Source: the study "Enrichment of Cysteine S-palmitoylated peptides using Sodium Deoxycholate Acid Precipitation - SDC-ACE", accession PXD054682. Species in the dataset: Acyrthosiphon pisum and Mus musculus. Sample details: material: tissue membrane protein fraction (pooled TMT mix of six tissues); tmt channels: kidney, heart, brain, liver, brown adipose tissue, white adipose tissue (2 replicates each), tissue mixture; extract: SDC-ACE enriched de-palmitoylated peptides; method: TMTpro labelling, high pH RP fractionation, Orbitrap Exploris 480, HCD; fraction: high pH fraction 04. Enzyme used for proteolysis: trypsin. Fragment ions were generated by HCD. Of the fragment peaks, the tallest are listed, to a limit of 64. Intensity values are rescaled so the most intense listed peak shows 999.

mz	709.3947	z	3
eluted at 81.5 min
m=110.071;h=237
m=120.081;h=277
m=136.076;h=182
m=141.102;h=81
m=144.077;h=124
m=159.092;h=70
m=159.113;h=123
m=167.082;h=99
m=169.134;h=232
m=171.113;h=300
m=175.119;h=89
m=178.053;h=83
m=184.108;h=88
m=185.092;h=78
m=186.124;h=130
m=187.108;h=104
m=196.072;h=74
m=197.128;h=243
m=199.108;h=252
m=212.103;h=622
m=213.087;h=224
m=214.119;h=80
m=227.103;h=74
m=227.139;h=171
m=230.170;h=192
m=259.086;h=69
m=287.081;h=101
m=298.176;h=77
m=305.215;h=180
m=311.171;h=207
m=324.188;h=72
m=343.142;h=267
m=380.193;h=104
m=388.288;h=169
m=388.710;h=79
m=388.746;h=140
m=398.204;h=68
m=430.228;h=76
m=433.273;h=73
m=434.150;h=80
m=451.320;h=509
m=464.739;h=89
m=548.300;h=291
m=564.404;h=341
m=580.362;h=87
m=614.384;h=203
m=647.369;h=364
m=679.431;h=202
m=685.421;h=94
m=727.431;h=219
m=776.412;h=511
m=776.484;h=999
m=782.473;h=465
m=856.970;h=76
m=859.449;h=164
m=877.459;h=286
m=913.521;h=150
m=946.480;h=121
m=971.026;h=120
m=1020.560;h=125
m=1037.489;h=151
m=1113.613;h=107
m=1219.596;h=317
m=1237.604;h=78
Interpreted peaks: 451.32 (y1) | 564.40 (y2) | 679.43 (y3) | 776.48 (y4) | 388.75 (y4++) | 433.27 (b1) | 548.30 (b2) | 647.37 (b3) | 776.41 (b4) | 877.46 (b5) | 1037.49 (b6) | 1237.60 (b8) | 859.45 (b5-H2O) | 1219.60 (b8-H2O) | 298.18 (internal SIP) | 305.22 (tag ion)
Match: [TMTpro]-QDVETC[Carbamidomethyl]LSIPDIK[TMTpro] 99%
Mods: a TMTpro tag on the N-terminus, carbamidomethylation on C6 and a TMTpro tag on K13
Precursor mass error: +1.7 ppm
Backbone bonds with an ion: 11 of 12
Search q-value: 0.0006
Protein: ADP-ribosylation factor-related protein 1 (Arfrp1, Q8BXL7)
Position in protein: 136-148
Taxon: Mus musculus
Order not fixed by the main ion series: L7-S8